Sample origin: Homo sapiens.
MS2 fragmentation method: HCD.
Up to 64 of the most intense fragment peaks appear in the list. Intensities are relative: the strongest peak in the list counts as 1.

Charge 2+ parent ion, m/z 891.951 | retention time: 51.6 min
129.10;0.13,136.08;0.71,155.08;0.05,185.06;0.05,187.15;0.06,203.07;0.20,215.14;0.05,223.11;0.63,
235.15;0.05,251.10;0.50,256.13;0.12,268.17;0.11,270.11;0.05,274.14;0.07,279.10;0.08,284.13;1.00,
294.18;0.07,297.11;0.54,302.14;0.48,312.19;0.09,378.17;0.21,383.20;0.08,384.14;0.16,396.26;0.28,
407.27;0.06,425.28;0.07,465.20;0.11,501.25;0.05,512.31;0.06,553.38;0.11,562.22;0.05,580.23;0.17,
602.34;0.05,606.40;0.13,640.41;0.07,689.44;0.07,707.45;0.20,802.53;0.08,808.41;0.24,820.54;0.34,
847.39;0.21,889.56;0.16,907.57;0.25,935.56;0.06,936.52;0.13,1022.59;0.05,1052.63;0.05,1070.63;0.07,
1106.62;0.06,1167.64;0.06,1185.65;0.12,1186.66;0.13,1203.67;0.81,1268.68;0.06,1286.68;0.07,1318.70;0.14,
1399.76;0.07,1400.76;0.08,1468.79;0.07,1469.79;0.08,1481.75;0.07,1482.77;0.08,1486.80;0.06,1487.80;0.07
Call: DSVYDPGLKPLTISYD
Estimated confidence: 99%
Modifications: none
Chemical formula: C81H123N17O28
Explained intensity: 81%
Bond coverage: 10 of 15
Protein match: Carbonic anhydrase 5B, mitochondrial (CA5B, Q9Y2D0)
Protein's organism: Homo sapiens
Peak annotations:
129.10;0.13 ?,136.08;0.71 Imm-Y,155.08;0.05 internal PG,185.06;0.05 b2-H2O,187.15;0.06 internal LT-CO,203.07;0.20 b2,215.14;0.05 internal LT,223.11;0.63 internal SY-CO,
235.15;0.05 ?,251.10;0.50 internal SY,256.13;0.12 ?,268.17;0.11 internal PGL,270.11;0.05 internal DPG,274.14;0.07 a3,279.10;0.08 y2-H2O,284.13;1.00 b3-H2O,
294.18;0.07 internal PLT-H2O,297.11;0.54 y2,302.14;0.48 b3,312.19;0.09 internal PLT,378.17;0.21 internal VYD,383.20;0.08 internal DPGL,384.14;0.16 y3,396.26;0.28 internal PGLK,
407.27;0.06 ?,425.28;0.07 internal PLTI,465.20;0.11 b4,501.25;0.05 ?,512.31;0.06 internal PLTIS,553.38;0.11 ?,562.22;0.05 b5-H2O,580.23;0.17 b5,
602.34;0.05 y11^2,606.40;0.13 internal PGLKPL,640.41;0.07 ?,689.44;0.07 ?,707.45;0.20 ?,802.53;0.08 ?,808.41;0.24 y7,820.54;0.34 ?,
847.39;0.21 b8,889.56;0.16 ?,907.57;0.25 ?,935.56;0.06 ?,936.52;0.13 y8,1022.59;0.05 ?,1052.63;0.05 ?,1070.63;0.07 ?,
1106.62;0.06 y10,1167.64;0.06 ?,1185.65;0.12 y11-H2O,1186.66;0.13 y11-NH3,1203.67;0.81 y11,1268.68;0.06 b12-H2O,1286.68;0.07 b12,1318.70;0.14 y12,
1399.76;0.07 b13,1400.76;0.08 b13 M+1,1468.79;0.07 b14-H2O,1469.79;0.08 b14-H2O M+1,1481.75;0.07 y13,1482.77;0.08 ?,1486.80;0.06 b14,1487.80;0.07 b14 M+1